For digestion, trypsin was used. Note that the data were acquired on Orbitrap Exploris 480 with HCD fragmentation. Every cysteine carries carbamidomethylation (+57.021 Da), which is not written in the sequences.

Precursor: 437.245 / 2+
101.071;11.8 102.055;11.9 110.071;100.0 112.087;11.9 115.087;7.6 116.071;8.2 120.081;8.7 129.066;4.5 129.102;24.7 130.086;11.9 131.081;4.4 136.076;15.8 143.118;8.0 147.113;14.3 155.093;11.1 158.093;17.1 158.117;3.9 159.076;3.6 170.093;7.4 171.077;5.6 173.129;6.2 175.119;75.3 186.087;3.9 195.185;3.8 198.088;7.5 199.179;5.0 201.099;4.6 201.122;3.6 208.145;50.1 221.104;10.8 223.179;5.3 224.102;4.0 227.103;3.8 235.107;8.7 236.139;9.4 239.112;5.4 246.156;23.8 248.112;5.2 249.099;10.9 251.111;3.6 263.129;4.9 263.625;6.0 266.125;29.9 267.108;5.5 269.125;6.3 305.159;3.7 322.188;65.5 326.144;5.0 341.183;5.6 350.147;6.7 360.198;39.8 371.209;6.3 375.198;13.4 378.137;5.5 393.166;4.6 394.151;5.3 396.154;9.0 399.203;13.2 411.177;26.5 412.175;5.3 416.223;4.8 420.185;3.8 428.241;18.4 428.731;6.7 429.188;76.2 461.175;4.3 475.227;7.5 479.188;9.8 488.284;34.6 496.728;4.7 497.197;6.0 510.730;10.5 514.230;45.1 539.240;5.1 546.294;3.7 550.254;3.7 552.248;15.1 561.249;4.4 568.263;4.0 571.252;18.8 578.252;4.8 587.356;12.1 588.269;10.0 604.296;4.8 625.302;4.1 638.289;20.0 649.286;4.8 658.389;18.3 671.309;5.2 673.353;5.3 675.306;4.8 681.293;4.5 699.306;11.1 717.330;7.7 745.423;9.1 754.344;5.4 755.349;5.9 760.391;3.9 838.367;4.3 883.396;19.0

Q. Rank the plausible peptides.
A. QSAVLEAR - 0.99

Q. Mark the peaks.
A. a1 = 101.071, E immonium = 102.055, R-NH3 immonium = 112.087, y1-NH3 = 158.093, y1 = 175.119, b2-H2O = 198.088, y2 = 246.156, b3-H2O = 269.125, y3 = 375.198, prec-H2O++ = 428.241, prec-NH3++ = 428.731, y4 = 488.284, y5 = 587.356, y6 = 658.389, y7 = 745.423

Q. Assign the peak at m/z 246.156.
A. For m/z 246.156, the assignment is y2: the last 2 residues (AR), charge 1+.

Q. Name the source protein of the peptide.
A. K Homology domain-containing protein (A0A8R2QUL6), residues 128 to 135.

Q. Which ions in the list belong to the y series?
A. y1, y2, y3, y4, y5, y6 and y7.

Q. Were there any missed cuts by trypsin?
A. No, none.